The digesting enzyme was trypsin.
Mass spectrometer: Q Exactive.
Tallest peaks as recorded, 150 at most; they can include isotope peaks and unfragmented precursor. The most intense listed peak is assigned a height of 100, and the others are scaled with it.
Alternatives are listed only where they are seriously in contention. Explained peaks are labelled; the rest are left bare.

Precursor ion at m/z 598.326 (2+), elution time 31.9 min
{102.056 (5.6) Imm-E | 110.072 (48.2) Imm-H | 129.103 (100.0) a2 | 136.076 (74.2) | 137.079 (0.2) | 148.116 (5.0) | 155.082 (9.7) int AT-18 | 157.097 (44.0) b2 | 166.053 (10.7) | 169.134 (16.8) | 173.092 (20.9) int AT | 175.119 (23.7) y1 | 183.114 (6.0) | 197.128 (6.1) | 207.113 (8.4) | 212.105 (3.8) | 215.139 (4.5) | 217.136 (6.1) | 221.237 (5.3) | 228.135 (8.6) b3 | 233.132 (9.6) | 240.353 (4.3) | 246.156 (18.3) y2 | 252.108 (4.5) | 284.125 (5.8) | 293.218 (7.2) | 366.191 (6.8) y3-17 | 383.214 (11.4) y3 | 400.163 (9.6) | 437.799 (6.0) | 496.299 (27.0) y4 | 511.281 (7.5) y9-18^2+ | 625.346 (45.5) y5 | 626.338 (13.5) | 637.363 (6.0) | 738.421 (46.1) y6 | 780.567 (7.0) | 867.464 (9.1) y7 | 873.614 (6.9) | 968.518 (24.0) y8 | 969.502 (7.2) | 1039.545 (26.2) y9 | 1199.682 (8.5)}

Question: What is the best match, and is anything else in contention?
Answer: GVATEIEIHAR
P(correct): 0.99

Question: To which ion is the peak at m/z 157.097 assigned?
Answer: m/z 157.097 is labelled b2, which refers to the first 2 residues (GV), charge 1+.

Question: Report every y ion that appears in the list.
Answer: y1, y2, y3, y4, y5, y6, y7, y8 and y9.

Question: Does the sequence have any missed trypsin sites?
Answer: None.